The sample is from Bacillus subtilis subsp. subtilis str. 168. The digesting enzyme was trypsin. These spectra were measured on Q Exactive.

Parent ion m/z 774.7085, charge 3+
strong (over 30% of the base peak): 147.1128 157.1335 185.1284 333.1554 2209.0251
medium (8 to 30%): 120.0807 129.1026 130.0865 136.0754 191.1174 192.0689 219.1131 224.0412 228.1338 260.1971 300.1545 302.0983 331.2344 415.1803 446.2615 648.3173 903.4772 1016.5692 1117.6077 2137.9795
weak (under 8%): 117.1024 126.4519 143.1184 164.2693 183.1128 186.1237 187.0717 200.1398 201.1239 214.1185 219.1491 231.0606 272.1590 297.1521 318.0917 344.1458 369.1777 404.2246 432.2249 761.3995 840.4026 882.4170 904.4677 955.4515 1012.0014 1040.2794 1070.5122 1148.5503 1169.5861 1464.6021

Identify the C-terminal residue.
Lysine, written K.

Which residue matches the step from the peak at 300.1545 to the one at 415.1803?
Observed difference: 115.0258. Matching residue: aspartate (D). Residue mass: 115.0269.

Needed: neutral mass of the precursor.
Computed: 2321.104 Da. Method: (m/z − 1.00728) × 3.

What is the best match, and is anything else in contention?
IAN[+0.9840]DIDAIRGDYENLSDDALK [0.99]

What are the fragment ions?
y1 (147.1128), y2 (260.1971), y3 (331.2344), y4 (446.2615), y6 (648.3173), y7 (761.3995), y15²⁺ (840.4026), y19 (2137.9795), y20 (2209.0251), b2 (185.1284), b3 (300.1545), b4 (415.1803), y1-H2O (129.1026), y1-NH3 (130.0865), a2 (157.1335), a3 (272.1590), int(LS-H2O) (183.1128), int(AN[+0.9840]) (187.0717), int(NL-CO) (200.1398), int(LS) (201.1239), int(NL) (228.1338), int(N[+0.9840]D) (231.0606), int(AN[+0.9840]D) (302.0983), int(SDD) (318.0917), int(N[+0.9840]DI) (344.1458), Y immonium (136.0754)